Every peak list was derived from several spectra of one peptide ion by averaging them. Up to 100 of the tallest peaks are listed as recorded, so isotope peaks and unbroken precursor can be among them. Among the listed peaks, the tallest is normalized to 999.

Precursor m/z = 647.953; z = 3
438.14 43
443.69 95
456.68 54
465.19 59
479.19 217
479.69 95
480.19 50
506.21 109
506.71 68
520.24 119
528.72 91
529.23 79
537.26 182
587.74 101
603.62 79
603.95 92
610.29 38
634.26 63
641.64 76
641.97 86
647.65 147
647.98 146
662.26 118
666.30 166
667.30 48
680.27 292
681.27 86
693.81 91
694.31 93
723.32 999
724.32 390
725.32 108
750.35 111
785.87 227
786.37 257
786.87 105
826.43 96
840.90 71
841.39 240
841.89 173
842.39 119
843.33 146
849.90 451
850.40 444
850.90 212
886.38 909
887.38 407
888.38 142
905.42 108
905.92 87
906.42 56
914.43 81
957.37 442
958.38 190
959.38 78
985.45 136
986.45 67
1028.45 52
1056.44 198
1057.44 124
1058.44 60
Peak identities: 438.14 int(C(cam)YN) | 443.69 y7++ | 479.19 b8++ | 479.69 b8++ isotope | 480.19 b8++ 2nd isotope | 520.24 b5 | 528.72 b9++ | 529.23 b9++ isotope | 537.26 y4 | 634.26 int(PVC(cam)YN) | 662.26 b6-H2O | 666.30 y5 | 667.30 y5 isotope | 680.27 b6 | 681.27 b6 isotope | 723.32 y6 | 724.32 y6 isotope | 725.32 y6 2nd isotope | 843.33 b7 | 886.38 y7 | 887.38 y7 isotope | 888.38 y7 2nd isotope | 957.37 b8 | 958.38 b8 isotope | 959.38 b8 2nd isotope | 985.45 y8 | 986.45 y8 isotope | 1028.45 a9 | 1056.44 b9 | 1057.44 b9 isotope | 1058.44 b9 2nd isotope
Best candidate: EGHPVC(cam)YNVYGEFQDK (0.99)
Modifications: carbamidomethylation on C6; Explained intensity: 60%; Backbone bonds with an ion: 8 of 15

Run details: Sample species: Zea mays. Tandem mass spectra were obtained by CID.